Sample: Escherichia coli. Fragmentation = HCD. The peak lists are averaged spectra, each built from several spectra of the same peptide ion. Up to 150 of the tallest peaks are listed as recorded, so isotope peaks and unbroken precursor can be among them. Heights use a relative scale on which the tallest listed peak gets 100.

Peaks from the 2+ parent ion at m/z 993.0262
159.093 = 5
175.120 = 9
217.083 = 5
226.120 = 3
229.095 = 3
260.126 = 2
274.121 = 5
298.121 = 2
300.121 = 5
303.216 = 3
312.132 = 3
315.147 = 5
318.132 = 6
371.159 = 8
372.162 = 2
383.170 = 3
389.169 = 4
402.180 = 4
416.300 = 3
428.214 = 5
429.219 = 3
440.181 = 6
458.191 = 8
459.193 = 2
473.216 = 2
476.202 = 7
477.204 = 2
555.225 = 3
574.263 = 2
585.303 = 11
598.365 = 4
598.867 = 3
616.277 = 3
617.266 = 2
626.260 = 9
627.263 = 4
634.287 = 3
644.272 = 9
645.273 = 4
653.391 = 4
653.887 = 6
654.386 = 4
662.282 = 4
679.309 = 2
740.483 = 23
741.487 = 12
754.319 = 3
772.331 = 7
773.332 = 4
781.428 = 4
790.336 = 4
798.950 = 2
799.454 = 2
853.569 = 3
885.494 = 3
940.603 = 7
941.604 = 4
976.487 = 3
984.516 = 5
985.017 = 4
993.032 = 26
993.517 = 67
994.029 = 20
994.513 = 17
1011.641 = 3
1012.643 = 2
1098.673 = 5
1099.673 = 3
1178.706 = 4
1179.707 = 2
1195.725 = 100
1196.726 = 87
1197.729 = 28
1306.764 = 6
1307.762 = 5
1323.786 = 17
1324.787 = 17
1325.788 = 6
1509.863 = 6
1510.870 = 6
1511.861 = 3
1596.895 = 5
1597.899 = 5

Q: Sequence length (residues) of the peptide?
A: Residue count: 18.

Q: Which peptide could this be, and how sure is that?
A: SETASWQPSASIPNLLKR
Reliability: 99%

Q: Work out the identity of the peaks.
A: 175.120 y1, 303.216 y2, 416.300 y3, 740.483 y6, 853.569 y7, 940.603 y8, 1011.641 y9, 1098.673 y10, 1195.725 y11, 598.365 y11^2+, 1323.786 y12, 1509.863 y13, 1596.895 y14, 798.950 y14^2+, 217.083 b2, 318.132 b3, 389.169 b4, 476.202 b5, 662.282 b6, 790.336 b7, 1178.706 y11-NH3, 1306.764 y12-NH3, 653.391 y12-H2O^2+, 653.887 y12-NH3^2+, 300.121 b3-H2O, 371.159 b4-H2O, 458.191 b5-H2O, 644.272 b6-H2O, 772.331 b7-H2O, 634.287 a6, 984.516 precursor-NH3^2+, 993.032 precursor^2+, 226.120 int QP, 260.126 int TAS, 274.121 int SW, 315.147 int WQ, 402.180 int SWQ, 473.216 int ASWQ, 159.093 immonium W, 372.162 b4-H2O 13C, 459.193 b5-H2O 13C, 477.204 b5 13C, 598.867 y11^2+ 13C, 645.273 b6-H2O 13C, 654.386 y12-NH3^2+ 13C, 741.487 y6 13C, 773.332 b7-H2O 13C, 799.454 y14^2+ 13C, 941.604 y8 13C, 985.017 precursor-NH3^2+ 13C, 1012.643 y9 13C, 1099.673 y10 13C, 1179.707 y11-NH3 13C, 1196.726 y11 13C, 1197.729 y11 13C2, 1307.762 y12-NH3 13C, 1324.787 y12 13C, 1325.788 y12 13C2, 1510.870 y13 13C, 1511.861 y13 13C2, 1597.899 y14 13C

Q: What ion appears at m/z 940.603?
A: For m/z 940.603, the assignment is y8: the last 8 residues (SIPNLLKR), charge 1+.

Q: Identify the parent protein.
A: Elongation factor P--(R)-beta-lysine ligase (epmA, P0A8N7), residues 2 to 19.

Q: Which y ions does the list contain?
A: y1, y2, y3, y6, y7, y8, y9, y10, y11, y12, y13 and y14.